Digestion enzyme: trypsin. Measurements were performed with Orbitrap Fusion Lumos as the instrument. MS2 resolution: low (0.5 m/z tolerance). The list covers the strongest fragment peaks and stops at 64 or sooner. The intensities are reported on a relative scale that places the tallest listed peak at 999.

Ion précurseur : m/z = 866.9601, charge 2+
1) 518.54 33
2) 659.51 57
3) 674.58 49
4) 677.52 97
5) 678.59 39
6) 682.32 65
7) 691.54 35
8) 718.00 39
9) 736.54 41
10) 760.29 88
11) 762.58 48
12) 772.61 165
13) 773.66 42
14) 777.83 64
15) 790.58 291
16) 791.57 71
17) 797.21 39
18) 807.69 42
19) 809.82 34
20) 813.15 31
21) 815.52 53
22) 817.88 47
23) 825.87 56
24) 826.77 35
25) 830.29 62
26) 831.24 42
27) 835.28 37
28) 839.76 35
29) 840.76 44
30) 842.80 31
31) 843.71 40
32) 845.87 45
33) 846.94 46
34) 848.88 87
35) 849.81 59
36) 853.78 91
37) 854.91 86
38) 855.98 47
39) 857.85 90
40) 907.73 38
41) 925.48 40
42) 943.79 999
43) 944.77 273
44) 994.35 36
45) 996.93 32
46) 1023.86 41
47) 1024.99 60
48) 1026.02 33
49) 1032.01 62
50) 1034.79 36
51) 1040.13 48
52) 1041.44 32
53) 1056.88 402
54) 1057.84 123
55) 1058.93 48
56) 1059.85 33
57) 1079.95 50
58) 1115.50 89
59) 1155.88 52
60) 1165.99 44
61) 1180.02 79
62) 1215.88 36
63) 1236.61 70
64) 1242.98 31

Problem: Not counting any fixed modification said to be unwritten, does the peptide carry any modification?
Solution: No, there is none to report.

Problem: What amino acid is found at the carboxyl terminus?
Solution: Arginine (R).

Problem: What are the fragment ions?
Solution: {"y4": 518.54, "y6 +GV": 674.58, "y9 +PAT": 943.79, "y10 +L": 1056.88, "y11 +V": 1155.88, "y12 +S": 1242.98, "b6": 677.52, "b7 +L": 790.58, "b12": 1215.88, "b6-H2O": 659.51, "b7-H2O": 772.61, "a7": 762.58, "p-H2O(2+)": 857.85, "b6 isotope": 678.59, "b7-H2O isotope": 773.66, "b7 isotope": 791.57, "y9 isotope": 944.77, "y10 isotope": 1057.84}

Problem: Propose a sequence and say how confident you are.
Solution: VFEDSVLPATGVTLER
Certainty: 99%
Close rivals: none

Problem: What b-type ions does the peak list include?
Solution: b6, b7 and b12.

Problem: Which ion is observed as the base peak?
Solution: m/z 943.79 is identified as y9, representing the last 9 residues (PATGVTLER), charge 1+.